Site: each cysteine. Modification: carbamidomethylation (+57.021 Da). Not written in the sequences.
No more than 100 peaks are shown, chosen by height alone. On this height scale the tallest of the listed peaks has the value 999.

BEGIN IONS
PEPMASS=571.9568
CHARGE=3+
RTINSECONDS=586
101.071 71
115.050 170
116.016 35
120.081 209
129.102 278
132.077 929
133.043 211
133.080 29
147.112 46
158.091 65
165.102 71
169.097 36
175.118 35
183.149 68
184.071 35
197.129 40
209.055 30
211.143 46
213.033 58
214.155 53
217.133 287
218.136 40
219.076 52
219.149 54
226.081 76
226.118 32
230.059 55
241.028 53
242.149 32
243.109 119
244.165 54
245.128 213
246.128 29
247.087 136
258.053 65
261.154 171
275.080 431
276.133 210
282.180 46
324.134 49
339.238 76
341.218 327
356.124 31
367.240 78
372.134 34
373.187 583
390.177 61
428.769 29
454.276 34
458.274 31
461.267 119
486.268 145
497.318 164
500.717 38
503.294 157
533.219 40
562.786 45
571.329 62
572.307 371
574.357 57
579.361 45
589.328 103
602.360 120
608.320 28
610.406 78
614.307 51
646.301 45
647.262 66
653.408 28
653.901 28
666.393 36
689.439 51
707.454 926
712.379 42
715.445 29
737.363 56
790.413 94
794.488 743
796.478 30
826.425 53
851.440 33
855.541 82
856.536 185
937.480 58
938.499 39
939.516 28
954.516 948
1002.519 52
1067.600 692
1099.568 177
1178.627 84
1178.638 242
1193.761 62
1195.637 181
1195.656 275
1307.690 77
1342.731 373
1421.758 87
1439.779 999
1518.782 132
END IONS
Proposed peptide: NCPFQLCSPIRPPK
ID confidence: 99%
PTMs: only the fixed ones
Elemental formula: C75H120N22O20S2
Precursor error: -0.3 ppm
Explained intensity: 64%
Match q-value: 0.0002
Observed mass: 1712.849 Da
Residues the ladder does not order: N1-C2
Peak annotations: y1 at 147.112, y2 at 244.165, y3 at 341.218, y4 at 497.318, y5 at 610.406, y6 at 707.454, y7 at 794.488, y8 at 954.516, y9 at 1067.600, y10 at 1195.656, y11 at 1342.731, y12 at 1439.779, b2 at 275.080, b3 at 372.134, b5 at 647.262, y1-18 at 129.102, y10-17 at 1178.638, y10-18^2+ at 589.328, y12-18 at 1421.758, b2-17 at 258.053, a2 at 247.087, internal-PI-28 at 183.149, internal-PI at 211.143, internal-QL-28 at 214.155, internal-PF-28 at 217.133, internal-QL at 242.149, internal-PF at 245.128, internal-FQ at 276.133, internal-PFQ at 373.187, internal-SPIR at 454.276, internal-PFQL at 486.268, internal-CPFQ at 533.219, internal-PFQLC at 646.301, Q immonium at 101.071, F immonium at 120.081, C(cam) immonium at 133.043, internal-PF-28 13C at 218.136

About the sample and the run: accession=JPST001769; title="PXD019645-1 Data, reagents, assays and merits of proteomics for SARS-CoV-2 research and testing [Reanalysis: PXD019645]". Proteolysis: trypsin. The measurements were made on Orbitrap Fusion Lumos.